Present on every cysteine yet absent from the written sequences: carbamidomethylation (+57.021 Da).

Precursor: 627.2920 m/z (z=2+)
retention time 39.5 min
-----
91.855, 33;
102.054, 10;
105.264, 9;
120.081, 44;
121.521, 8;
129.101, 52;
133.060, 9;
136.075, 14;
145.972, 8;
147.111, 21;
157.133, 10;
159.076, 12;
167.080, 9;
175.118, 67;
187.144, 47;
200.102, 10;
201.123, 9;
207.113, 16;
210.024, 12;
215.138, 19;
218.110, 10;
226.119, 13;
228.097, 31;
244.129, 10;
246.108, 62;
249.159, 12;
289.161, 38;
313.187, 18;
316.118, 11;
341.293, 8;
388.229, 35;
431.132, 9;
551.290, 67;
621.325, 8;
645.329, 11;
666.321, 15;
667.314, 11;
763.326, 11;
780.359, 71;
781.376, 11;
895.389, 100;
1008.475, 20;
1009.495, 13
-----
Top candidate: SGTLDNDYVNR - 99%
Elemental formula: C51H80N16O21
Precursor error: +0.8 ppm
Matched intensity: 61%
From protein: Uncharacterized protein YDR239C (YDR239C, Q03780)
Protein positions: 722-732
Taxon: Saccharomyces cerevisiae
Observed mass: 1252.569 Da
Fragment annotation:
ion	m/z
y1+	175.118
y2+	289.161
y3+	388.229
y4+	551.290
y5+	666.321
y6+	780.359
y7+	895.389
y8+	1008.475
b3+	246.108
y6-NH3+	763.326
b3-H2O+	228.097
a3+	218.110
int GT	159.076
int TL-CO	187.144
int TL	215.138
immonium Y	136.075

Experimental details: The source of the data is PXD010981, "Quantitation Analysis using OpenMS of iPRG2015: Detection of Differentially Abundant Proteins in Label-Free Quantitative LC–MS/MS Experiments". Species: Saccharomyces cerevisiae. Yeast tryptic digest (200 ng) spiked with six protein digests; reduced, iodoacetamide-alkylated, trypsin digested; 110 min C18 nanoLC gradient on Easy-nLC 1000; Q Exactive DDA top-10 HCD, profile mode. Experimental condition: strain: S288c (ATCC 204508); material: tryptic digest of whole cells with spiked-in protein digests; spike-in mixture: sample 1. The proteins were cleaved with trypsin. Measured on Q Exactive (HCD).